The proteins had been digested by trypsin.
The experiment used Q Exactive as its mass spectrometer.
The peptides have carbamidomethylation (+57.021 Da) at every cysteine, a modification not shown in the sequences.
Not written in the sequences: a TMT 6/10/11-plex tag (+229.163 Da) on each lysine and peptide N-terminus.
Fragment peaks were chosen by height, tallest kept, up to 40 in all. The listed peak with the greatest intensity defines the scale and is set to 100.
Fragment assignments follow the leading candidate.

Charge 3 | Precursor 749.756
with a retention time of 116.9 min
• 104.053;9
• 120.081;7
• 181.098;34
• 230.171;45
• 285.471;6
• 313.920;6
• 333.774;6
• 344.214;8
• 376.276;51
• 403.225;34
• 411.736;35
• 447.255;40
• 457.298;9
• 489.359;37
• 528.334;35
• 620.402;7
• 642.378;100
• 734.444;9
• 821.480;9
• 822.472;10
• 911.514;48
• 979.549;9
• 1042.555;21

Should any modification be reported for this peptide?
Nope.

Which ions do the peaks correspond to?
y1 at 376.276 | y2 at 489.359 | y3 at 620.402 | y4 at 734.444 | y5 at 821.480 | y7 at 979.549 | b1 at 344.214 | b2 at 457.298 | b3 at 528.334 | b4 at 642.378 | b7 at 911.514 | b8 at 1042.555 | b6-18 at 822.472 | imm. M at 104.053 | intact tag at 230.171

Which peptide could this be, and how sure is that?
1. NIANPTAMLLSASNMLK | 0.99